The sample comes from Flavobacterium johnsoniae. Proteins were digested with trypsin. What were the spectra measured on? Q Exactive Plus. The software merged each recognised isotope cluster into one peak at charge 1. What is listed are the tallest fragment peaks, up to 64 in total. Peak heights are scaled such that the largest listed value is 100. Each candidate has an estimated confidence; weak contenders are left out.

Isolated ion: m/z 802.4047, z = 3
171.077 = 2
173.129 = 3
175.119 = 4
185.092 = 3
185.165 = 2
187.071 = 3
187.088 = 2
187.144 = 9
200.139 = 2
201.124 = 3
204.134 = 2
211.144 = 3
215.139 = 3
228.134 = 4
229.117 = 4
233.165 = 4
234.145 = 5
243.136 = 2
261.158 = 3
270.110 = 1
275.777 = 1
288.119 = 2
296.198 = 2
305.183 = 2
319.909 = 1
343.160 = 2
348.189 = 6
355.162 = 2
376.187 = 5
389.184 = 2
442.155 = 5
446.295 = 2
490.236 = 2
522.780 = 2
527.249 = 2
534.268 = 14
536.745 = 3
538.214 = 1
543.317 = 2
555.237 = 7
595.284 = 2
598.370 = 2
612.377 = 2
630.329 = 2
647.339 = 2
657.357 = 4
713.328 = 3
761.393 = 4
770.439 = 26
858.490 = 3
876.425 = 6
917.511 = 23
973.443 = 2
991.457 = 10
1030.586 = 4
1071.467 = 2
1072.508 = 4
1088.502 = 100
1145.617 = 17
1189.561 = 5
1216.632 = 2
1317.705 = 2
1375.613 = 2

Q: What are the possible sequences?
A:
  KVTVDGGIFLDATPDDNIWNSK: high

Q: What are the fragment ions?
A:
m/z 173.129: internal VT-28
m/z 187.071: internal DA
m/z 200.139: internal NI-28
m/z 201.124: internal VT
m/z 211.144: b2-17
m/z 228.134: internal NI
m/z 229.117: internal LD
m/z 233.165: internal IF-28
m/z 234.145: y2
m/z 261.158: internal IF
m/z 270.110: internal DAT-18
m/z 288.119: internal DAT
m/z 343.160: internal DNI
m/z 348.189: y3
m/z 376.187: internal FLD
m/z 442.155: internal PDDN
m/z 534.268: y4
m/z 543.317: b5
m/z 595.284: y10^2
m/z 630.329: y5-17
m/z 657.357: b7
m/z 761.393: y6
m/z 770.439: b8
m/z 876.425: y7
m/z 917.511: b9
m/z 973.443: y8-18
m/z 991.457: y8
m/z 1030.586: b10
m/z 1071.467: y9-17
m/z 1088.502: y9
m/z 1145.617: b11
m/z 1189.561: y10
m/z 1317.705: b13
m/z 1375.613: y12

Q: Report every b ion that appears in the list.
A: b5, b7, b8, b9, b10, b11 and b13.

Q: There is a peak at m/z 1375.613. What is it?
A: The ion at m/z 1375.613 is y12, corresponding to the last 12 residues (DATPDDNIWNSK), charge 1+.

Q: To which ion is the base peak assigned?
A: The signal at m/z 1088.502 corresponds to y9, namely the last 9 residues (PDDNIWNSK), charge 1+.